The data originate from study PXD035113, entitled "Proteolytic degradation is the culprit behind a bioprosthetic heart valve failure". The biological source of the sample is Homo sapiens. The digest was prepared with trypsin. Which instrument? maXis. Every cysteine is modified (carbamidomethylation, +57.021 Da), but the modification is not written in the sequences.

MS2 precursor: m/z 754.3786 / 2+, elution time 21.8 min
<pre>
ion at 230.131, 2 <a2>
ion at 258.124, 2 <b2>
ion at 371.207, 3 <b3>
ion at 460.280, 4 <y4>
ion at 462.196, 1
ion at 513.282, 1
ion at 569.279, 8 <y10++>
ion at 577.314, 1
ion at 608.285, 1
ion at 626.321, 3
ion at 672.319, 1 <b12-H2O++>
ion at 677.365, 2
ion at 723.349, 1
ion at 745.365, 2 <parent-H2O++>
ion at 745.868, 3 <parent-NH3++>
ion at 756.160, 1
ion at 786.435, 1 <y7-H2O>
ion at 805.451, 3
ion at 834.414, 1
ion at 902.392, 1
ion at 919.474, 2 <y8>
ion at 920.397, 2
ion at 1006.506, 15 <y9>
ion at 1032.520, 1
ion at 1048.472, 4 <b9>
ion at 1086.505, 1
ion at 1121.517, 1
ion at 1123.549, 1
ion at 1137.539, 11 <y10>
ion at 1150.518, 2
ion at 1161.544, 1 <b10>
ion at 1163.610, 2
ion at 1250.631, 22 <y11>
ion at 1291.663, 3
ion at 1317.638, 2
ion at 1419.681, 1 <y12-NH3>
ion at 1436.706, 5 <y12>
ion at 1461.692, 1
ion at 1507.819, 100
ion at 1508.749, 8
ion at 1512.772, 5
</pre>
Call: AWLMSDKTDLEAK
Conf.: firm
Next best: none in contention
Modifications: none
Calculated monoisotopic mass: 1506.7388 Da
Matched intensity: 37%
Backbone bonds with an ion: 7 of 12
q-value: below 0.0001
Protein match: Mannosyl-oligosaccharide 1,2-alpha-mannosidase IA (MAN1A1, P33908)
Location: 422-434
Neutral mass: 1506.743 Da
Order not fixed by the main ion series: D6-D9, E11-K13